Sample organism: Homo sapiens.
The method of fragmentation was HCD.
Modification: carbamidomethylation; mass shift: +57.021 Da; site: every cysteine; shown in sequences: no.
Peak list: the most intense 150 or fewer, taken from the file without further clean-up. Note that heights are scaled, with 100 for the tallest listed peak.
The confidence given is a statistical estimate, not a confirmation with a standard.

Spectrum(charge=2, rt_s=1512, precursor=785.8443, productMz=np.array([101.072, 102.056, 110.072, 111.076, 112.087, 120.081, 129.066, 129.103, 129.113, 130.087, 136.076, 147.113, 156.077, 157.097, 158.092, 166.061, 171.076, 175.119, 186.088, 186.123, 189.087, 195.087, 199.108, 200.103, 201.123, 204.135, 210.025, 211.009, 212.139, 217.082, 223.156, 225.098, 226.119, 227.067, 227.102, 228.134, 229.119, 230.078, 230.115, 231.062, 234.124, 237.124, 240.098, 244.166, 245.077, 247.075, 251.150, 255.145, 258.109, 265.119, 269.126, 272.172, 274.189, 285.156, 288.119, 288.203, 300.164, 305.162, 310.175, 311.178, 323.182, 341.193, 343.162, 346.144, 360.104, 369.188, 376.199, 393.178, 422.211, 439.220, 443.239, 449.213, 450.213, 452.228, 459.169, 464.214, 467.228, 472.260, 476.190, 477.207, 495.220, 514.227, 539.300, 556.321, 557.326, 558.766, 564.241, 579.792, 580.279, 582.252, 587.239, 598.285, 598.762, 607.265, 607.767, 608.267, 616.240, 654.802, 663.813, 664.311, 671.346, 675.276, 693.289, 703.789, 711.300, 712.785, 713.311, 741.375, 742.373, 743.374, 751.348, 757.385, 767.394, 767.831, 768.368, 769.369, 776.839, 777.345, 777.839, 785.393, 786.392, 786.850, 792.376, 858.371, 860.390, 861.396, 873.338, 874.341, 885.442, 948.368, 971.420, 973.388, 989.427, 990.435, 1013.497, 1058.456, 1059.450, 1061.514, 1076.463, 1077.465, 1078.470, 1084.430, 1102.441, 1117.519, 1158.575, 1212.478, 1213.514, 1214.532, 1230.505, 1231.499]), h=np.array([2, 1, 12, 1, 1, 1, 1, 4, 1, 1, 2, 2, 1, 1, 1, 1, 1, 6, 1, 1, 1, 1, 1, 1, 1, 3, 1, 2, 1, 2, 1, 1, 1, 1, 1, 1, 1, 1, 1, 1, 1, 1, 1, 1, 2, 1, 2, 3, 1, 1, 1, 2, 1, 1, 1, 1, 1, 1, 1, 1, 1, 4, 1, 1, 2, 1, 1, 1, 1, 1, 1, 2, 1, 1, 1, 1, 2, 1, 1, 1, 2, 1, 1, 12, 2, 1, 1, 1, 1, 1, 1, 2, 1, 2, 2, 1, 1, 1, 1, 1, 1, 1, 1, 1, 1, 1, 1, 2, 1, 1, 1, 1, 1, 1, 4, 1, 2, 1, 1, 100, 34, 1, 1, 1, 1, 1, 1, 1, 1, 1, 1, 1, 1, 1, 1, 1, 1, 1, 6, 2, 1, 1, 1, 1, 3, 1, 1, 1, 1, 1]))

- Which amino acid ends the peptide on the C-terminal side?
  Lysine (K)

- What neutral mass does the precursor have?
  Mass (neutral) 1569.674 Da, computed as (m/z − 1.00728) × 2.

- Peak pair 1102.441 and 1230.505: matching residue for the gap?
  It works out to 128.064, which fits glutamine (Q) (residue mass 128.059).

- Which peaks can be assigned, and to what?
  147.11 [y1 +K], 204.14 [y2 +G], 341.19 [y3 +H], 598.29 [y5 +EQ], 713.31 [y6 +D], 860.39 [y7 +F], 989.43 [y8 +E], 1076.46 [y9 +S], 1213.51 [y10 +H], 607.27 [y10(2+)], 663.81 [y11(2+) +L], 245.08 [b2 +ED], 495.22 [b4 +LH], 582.25 [b5 +S], 711.30 [b6 +E], 858.37 [b7 +F], 973.39 [b8 +D], 1102.44 [b9 +E], 1230.51 [b10 +Q], 712.79 [b12(2+) +HG], 129.10 [y1-H2O], 130.09 [y1-NH3], 186.12 [y2-H2O], 323.18 [y3-H2O], 452.23 [y4-NH3], 580.28 [y5-H2O], 971.42 [y8-H2O], 1058.46 [y9-H2O], 598.76 [y10-NH3(2+)], 654.80 [y11-H2O(2+)], 227.07 [b2-H2O], 477.21 [b4-H2O], 564.24 [b5-H2O], 693.29 [b6-H2O], 1084.43 [b9-H2O], 1212.48 [b10-H2O], 675.28 [b11-H2O(2+)], 703.79 [b12-H2O(2+)], 102.06 [a1], 217.08 [a2], 467.23 [a4], 776.84 [parent-H2O(2+)], 195.09 [int. HG], 201.12 [int. DL-CO], 223.16 [int. LH-CO], 225.10 [int. HS], 229.12 [int. DL], 230.12 [int. EQ-CO], 240.10 [int. EQ-H2O], 251.15 [int. LH], 258.11 [int. EQ], 101.07 [imm(Q)], 110.07 [imm(H)], 120.08 [imm(F)], 111.08 [imm(H) iso1], 607.77 [y10(2+) iso1], 608.27 [y10(2+) iso2], 664.31 [y11(2+) iso1], 777.35 [parent-H2O(2+) iso1], 861.40 [y7 iso1], 990.44 [y8 iso1], 1077.47 [y9 iso1], 1078.47 [y9 iso2], 1231.50 [b10 iso1]

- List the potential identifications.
  EDLHSEFDEQHGK (99%)